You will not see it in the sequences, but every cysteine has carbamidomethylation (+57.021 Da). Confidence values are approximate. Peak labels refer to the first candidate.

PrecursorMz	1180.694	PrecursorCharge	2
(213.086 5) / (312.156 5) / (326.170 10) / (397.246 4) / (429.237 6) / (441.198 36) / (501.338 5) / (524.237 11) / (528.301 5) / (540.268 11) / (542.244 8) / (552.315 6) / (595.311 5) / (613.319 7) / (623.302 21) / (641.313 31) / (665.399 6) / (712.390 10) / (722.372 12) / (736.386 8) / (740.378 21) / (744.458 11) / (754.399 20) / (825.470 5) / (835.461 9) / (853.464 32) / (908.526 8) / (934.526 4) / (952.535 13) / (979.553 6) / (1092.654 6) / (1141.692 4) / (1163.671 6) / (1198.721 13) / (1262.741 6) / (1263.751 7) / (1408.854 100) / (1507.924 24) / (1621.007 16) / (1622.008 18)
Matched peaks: y5 = 501.338; y8 = 744.458; y13 = 1141.692; y14 = 1198.721; y16 = 1408.854; y17 = 1507.924; y18 = 1621.007; b3 = 312.156; b5 = 540.268; b6 = 641.313; b7 = 740.378; b8 = 853.464; b9 = 952.535; b6-H2O = 623.302; b7-H2O = 722.372; b8-H2O = 835.461; b9-H2O = 934.526; a6 = 613.319; a7 = 712.390; a8 = 825.470; internal-PD = 213.086; internal-PDL = 326.170; internal-LDTV = 429.237; internal-PDLD = 441.198; internal-PDLDT = 542.244; y18 13C = 1622.008
Proposed peptides:
- VPDLDTVIVPIGGGGLISGVALAVK - 0.90
Mods: none
Monoisotopic mass: 2359.3726 Da
Bond coverage: 10 of 24
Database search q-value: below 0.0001
From protein: Threonine ammonia-lyase (B9G79_13350, A0A1Z3NAI7)
Residues: 167-191
Organism: Bdellovibrio bacteriovorus
Residues the ladder does not order: V1-D3, L4-D5, P10-I11, G13-I17, S18-V20, A21-K25

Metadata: The protease here was trypsin. Acquired with HCD fragmentation.